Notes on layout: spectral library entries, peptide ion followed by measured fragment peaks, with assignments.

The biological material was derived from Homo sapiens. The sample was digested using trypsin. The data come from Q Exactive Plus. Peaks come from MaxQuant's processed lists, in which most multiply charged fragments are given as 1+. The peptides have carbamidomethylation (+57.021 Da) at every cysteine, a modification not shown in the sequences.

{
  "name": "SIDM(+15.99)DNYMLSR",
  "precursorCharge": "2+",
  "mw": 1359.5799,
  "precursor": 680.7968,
  "msms": [[101.071, 5], [102.055, 7], [110.072, 9], [120.081, 9], [129.102, 11], [136.076, 42, "Y immonium"], [147.113, 8], [158.572, 6], [159.092, 7], [173.128, 100, "a2"], [175.119, 13, "y1"], [178.053, 6], [182.045, 8], [199.071, 3], [199.181, 8], [201.123, 24, "b2"], [210.025, 5], [216.098, 9], [229.100, 11], [234.145, 13], [262.151, 31, "y2"], [263.069, 14, "int DM(+15.99)"], [273.119, 9], [292.130, 5], [310.177, 7], [316.150, 12, "b3"], [359.210, 9], [375.234, 21, "y3"], [381.214, 5], [386.201, 6], [390.210, 15], [451.166, 6], [487.263, 5], [506.277, 25, "y4"], [567.245, 11], [630.366, 8], [634.316, 5], [663.321, 8], [669.340, 17, "y5"], [758.861, 3], [779.874, 5], [783.381, 18, "y6"], [806.349, 4], [818.403, 3], [844.398, 8], [861.420, 12], [887.902, 4], [888.411, 5], [891.402, 11], [898.413, 42, "y7"], [909.528, 6], [963.462, 3], [969.517, 17], [972.452, 6], [973.437, 10], [974.510, 13], [975.496, 5], [981.440, 5, "y8-CH4SO"], [996.451, 7], [1045.435, 9, "y8"], [1096.471, 52, "y9-CH4SO"], [1133.545, 6], [1160.469, 77, "y9"], [1296.587, 8]]
}
Match probability: 99%

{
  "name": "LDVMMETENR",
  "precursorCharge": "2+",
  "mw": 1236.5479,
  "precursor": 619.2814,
  "msms": [[101.071, 2], [104.053, 6, "M immonium"], [120.081, 3], [127.087, 11], [129.102, 4], [136.076, 1], [147.112, 2], [158.710, 6], [175.090, 23], [175.119, 4, "y1"], [183.113, 6], [201.123, 14, "a2"], [203.085, 15], [203.121, 9, "int VM-CO"], [217.137, 2], [217.174, 2], [229.098, 2], [229.119, 41, "b2"], [231.116, 8, "int VM"], [264.934, 18], [289.161, 9, "y2"], [300.191, 3, "a3"], [306.947, 9], [307.953, 13], [316.167, 1], [328.187, 43, "b3"], [338.531, 2], [349.965, 14], [350.972, 23], [360.161, 3], [365.218, 2], [366.201, 2], [383.228, 2], [390.169, 1, "y6^2+"], [392.981, 3], [397.954, 4], [409.621, 4], [420.220, 8], [441.981, 12], [459.225, 3, "b4"], [483.992, 3], [484.998, 16], [519.252, 21, "y4"], [535.018, 2], [567.255, 9], [576.254, 3], [603.006, 9], [610.285, 9, "parent-H2O^2+"], [630.284, 2, "y5-H2O"], [634.863, 3], [648.293, 43, "y5"], [668.446, 1], [678.199, 2], [680.336, 9], [779.335, 100, "y6"], [808.393, 10], [859.413, 7], [884.325, 2], [910.376, 80, "y7"], [923.422, 26], [972.513, 3], [1009.438, 35, "y8"], [1036.510, 14], [1124.461, 21, "y9"]]
}
Match probability: 99%

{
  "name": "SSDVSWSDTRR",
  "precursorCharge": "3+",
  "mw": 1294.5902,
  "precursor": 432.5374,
  "msms": [[102.055, 9], [129.066, 7], [129.102, 5], [147.076, 21, "a2"], [157.061, 6, "b2-H2O"], [159.091, 3, "W immonium"], [159.113, 2, "int VS-CO"], [175.071, 11, "b2"], [175.119, 7, "y1"], [187.107, 7, "int VS"], [203.066, 2, "int SD"], [208.953, 25], [210.950, 30], [212.947, 4], [215.103, 1, "int DV"], [216.637, 10, "y3^2+"], [226.155, 1], [229.100, 2], [244.165, 1], [246.124, 2, "int SW-CO"], [272.087, 8, "b3-H2O"], [274.118, 1, "int SW"], [290.097, 7, "b3"], [302.134, 1, "int SDV"], [318.923, 2], [320.919, 14], [322.916, 9], [360.025, 1], [362.026, 3], [393.680, 1], [445.218, 1, "y7-H2O^2+"], [581.822, 2], [617.303, 3, "y5-NH3"], [634.324, 1, "y5"], [695.412, 2], [803.378, 2, "y6-NH3"], [820.405, 9, "y6"], [890.406, 3, "y7-NH3"], [907.437, 56, "y7"], [988.497, 3, "y8-H2O"], [1006.506, 56, "y8"], [1103.516, 8, "y9-H2O"], [1121.533, 100, "y9"], [1190.556, 7, "y10-H2O"], [1208.565, 39, "y10"], [1218.546, 6], [1277.588, 2]]
}
Match probability: 99%

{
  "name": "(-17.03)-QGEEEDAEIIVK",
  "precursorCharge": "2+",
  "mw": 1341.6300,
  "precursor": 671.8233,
  "msms": [[102.055, 17, "E immonium"], [105.070, 9], [110.072, 7], [120.081, 6], [121.065, 4], [129.102, 24, "y1-H2O"], [130.050, 9], [130.087, 11, "y1-NH3"], [131.082, 4], [147.113, 27, "y1"], [159.076, 12], [165.076, 3], [169.061, 7, "b2"], [175.120, 5], [229.099, 3], [229.120, 3], [240.134, 4], [241.082, 29, "int EE-H2O"], [246.181, 23, "y2"], [254.150, 12], [259.092, 15, "int EE"], [260.196, 3], [270.108, 8, "a3"], [298.103, 19, "b3"], [316.114, 5, "int GEE"], [352.114, 8], [356.109, 3], [359.267, 23, "y3"], [369.176, 3], [370.126, 4], [387.187, 8], [399.150, 3, "a4"], [409.135, 9, "b4-H2O"], [427.146, 13, "b4"], [429.197, 7, "int DAEI"], [472.350, 14, "y4"], [520.168, 5], [536.777, 6], [538.176, 4, "b5-H2O"], [542.283, 4], [556.188, 10, "b5"], [601.391, 14, "y5"], [632.359, 5], [635.190, 4], [641.339, 3], [653.210, 4, "b6-H2O"], [742.250, 8, "b7"], [761.398, 11], [787.457, 54, "y7"], [811.953, 4], [860.462, 4], [871.291, 8, "b8"], [898.493, 5, "y8-H2O"], [916.498, 30, "y8"], [957.518, 100], [1025.585, 4], [1027.531, 4, "y9-H2O"], [1045.531, 3, "y9"], [1072.546, 16], [1162.652, 7], [1233.688, 13], [1380.752, 15], [1493.833, 4], [1751.937, 8]]
}
Match probability: 99%